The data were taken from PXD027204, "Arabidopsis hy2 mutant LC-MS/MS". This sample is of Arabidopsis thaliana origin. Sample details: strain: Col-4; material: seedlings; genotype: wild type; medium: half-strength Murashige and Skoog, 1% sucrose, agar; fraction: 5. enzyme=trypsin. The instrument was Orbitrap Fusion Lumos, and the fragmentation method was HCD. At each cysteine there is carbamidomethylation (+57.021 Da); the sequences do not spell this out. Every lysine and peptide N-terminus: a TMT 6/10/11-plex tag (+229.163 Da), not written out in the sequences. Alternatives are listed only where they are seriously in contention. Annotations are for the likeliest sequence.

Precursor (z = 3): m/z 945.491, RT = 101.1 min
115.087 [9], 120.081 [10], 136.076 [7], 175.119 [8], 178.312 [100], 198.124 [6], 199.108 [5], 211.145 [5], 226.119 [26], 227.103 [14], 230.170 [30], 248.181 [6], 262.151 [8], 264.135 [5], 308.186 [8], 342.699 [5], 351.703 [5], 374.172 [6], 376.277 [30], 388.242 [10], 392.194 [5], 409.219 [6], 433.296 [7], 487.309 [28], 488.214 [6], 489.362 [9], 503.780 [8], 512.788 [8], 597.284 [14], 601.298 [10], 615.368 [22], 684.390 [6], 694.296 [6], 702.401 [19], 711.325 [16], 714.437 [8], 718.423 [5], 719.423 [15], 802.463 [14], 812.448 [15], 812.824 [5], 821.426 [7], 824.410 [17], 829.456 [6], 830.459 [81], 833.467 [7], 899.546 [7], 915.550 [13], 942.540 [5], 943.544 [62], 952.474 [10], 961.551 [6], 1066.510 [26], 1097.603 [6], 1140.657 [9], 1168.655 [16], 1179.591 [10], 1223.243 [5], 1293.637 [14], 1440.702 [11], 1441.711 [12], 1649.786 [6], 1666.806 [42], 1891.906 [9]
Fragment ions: 175.119 y1 +R; 262.151 y2 +S; 409.219 y3 +F; 597.284 y5 +GM; 711.325 y6 +N; 824.410 y7 +L; 952.474 y8 +Q; 1066.510 y9 +N; 1179.591 y10 +L; 1293.637 y11 +N; 1440.702 y12 +F; 1666.806 y14 +PE; 1891.906 y16 +PQ; 388.242 b2 +AS; 487.309 b3 +V; 615.368 b4 +Q; 702.401 b5 +S; 830.459 b6 +Q; 943.544 b7 +L; 1168.655 b9 +PQ; 392.194 y3-NH3; 694.296 y6-NH3; 1649.786 y14-NH3; 684.390 b5-H2O; 812.448 b6-H2O; 802.463 a6; 915.550 a7; 1140.657 a9; 198.124 internal PQ-CO; 199.108 internal PE-CO; 211.145 internal LP; 226.119 internal PQ; 227.103 internal PE; 374.172 internal PEF; 488.214 internal PEFN; 601.298 internal PEFNL; 120.081 imm F; 230.170 intact tag; 1441.711 y12 13C
Best candidate: ASVQSQLPQPEFNLNQLNGMFSR, 0.99
Modified residues: only the fixed ones
Monoisotopic mass: 2833.4384 Da
Taxon: Arabidopsis thaliana
Order taken from the database: A1-S2, P8-Q9, P10-E11, G19-M20